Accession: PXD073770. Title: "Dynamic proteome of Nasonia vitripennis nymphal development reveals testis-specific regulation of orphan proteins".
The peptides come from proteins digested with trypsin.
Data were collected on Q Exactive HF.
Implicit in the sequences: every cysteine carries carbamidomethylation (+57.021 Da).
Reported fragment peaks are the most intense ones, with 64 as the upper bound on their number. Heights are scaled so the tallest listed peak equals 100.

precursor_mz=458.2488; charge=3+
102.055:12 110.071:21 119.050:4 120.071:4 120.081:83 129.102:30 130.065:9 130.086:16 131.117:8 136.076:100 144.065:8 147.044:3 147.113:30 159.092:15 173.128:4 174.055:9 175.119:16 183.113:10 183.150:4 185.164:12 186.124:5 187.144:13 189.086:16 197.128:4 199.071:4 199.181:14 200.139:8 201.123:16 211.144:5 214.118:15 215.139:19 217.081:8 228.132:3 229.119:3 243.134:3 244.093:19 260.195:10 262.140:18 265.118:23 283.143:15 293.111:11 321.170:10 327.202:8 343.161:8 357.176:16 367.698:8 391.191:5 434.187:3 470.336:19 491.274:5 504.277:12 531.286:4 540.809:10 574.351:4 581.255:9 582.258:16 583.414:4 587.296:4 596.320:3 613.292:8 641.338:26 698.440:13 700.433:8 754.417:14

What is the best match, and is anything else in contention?
YEVNLLHIESR [probable, 90%]

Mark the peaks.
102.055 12 immonium E
110.071 21 immonium H
119.050 4 none
120.071 4 none
120.081 83 none
129.102 30 none
130.065 9 none
130.086 16 none
131.117 8 none
136.076 100 immonium Y
144.065 8 none
147.044 3 none
147.113 30 none
159.092 15 none
173.128 4 none
174.055 9 none
175.119 16 y(1)
183.113 10 none
183.150 4 none
185.164 12 none
186.124 5 none
187.144 13 none
189.086 16 none
197.128 4 none
199.071 4 none
199.181 14 none
200.139 8 none
201.123 16 none
211.144 5 none
214.118 15 none
215.139 19 none
217.081 8 none
228.132 3 none
229.119 3 none
243.134 3 none
244.093 19 none
260.195 10 none
262.140 18 none
265.118 23 a(2)
283.143 15 none
293.111 11 b(2)
321.170 10 y(5)²⁺
327.202 8 internal VNL
343.161 8 internal EVN
357.176 16 none
367.698 8 none
391.191 5 y(3)
434.187 3 none
470.336 19 none
491.274 5 y(8)²⁺
504.277 12 y(4)
531.286 4 none
540.809 10 y(9)²⁺
574.351 4 none
581.255 9 none
582.258 16 none
583.414 4 none
587.296 4 none
596.320 3 y(10)-H2O²⁺
613.292 8 none
641.338 26 y(5)
698.440 13 none
700.433 8 none
754.417 14 y(6)

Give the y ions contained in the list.
y1, y3, y4, y5, y6, y8 and y9.

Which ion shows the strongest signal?
That's immonium Y at m/z 136.076, in other words the immonium ion of tyrosine.

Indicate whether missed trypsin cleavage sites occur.
No site was missed.

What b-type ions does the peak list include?
b2.